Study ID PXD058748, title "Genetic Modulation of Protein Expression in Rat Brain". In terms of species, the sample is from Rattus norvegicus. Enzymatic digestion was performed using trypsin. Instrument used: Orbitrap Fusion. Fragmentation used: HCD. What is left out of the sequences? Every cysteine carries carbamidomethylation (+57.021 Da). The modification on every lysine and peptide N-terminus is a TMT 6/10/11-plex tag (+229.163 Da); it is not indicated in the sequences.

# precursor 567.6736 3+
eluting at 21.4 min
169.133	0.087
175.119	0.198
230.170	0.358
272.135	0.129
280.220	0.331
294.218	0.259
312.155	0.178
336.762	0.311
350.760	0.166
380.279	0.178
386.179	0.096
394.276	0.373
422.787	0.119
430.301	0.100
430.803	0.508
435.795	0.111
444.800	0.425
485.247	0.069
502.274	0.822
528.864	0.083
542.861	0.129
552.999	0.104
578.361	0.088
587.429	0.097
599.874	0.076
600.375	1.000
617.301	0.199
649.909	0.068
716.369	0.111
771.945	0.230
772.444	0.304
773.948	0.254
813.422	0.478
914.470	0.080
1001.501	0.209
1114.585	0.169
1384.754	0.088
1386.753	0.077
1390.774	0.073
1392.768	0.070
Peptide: KISTPVDVNNR [confident, 99%]
Modifications: only the fixed ones
Formula: C68[13C]8H131N19[15N]2O22
Calculated mass: 1699.9987 Da
Share of listed intensity explained: 65%
Protein match: T-complex protein 1 subunit gamma (Cct3, Q6P502)
Neutral mass: 1699.999 Da
Residues the ladder does not order: none
Interpreted peaks: 175.12: y1 | 230.17: cleaved tag | 272.14: y2-NH3 | 294.22: b1^2 | 312.16: internal PVD | 350.76: b2^2 | 386.18: y3-NH3 | 394.28: b3^2 | 435.80: b4-H2O^2 | 444.80: b4^2 | 485.25: y4-NH3 | 502.27: y4 | 542.86: b6^2 | 587.43: b1 | 600.38: b7^2 | 617.30: y5 | 649.91: b8^2 | 716.37: y6 | 813.42: y7 | 914.47: y8 | 1001.50: y9 | 1114.59: y10